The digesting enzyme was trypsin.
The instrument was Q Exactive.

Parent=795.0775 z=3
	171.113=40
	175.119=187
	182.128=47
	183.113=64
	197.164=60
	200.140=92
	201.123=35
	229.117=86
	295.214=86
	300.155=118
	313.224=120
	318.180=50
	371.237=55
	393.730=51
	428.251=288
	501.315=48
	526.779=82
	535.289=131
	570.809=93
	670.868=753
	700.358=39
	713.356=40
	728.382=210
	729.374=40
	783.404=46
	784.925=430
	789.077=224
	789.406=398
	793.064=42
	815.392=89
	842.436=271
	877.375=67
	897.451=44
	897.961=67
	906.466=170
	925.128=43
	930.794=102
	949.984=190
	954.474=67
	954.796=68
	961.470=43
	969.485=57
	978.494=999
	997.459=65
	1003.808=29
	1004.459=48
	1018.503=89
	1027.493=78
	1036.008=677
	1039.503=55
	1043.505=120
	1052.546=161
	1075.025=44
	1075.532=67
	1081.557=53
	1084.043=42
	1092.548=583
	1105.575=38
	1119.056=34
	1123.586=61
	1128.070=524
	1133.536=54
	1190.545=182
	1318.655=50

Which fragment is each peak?
y1: 175.119
y5: 501.315
y7(2+): 393.730
y10(2+): 535.289
y11(2+): 570.809
y13(2+): 670.868
y14(2+): 728.382
y15(2+): 784.925
y16(2+): 842.436
y17(2+): 906.466
y18(2+): 949.984
y19(2+): 978.494
y20(2+): 1036.008
y21(2+): 1092.548
y22(2+): 1128.070
b2: 200.140
b3: 313.224
b4: 428.251
b7: 700.358
b8: 815.392
b10: 1043.505
y10-17: 1052.546
y10-17(2+): 526.779
y11-17: 1123.586
y17-17(2+): 897.961
y19-18(2+): 969.485
y20-17(2+): 1027.493
y21-17(2+): 1084.043
y22-18(2+): 1119.056
b2-18: 182.128
b2-17: 183.113
b3-18: 295.214
precursor-18(3+): 789.077
precursor-17(3+): 789.406
internal SL: 201.123
internal LD: 229.117
internal ALD: 300.155

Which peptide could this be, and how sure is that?
KALDGSQDIDSLAPGERELAAAR
Est. probability: 99%
Competing matches: none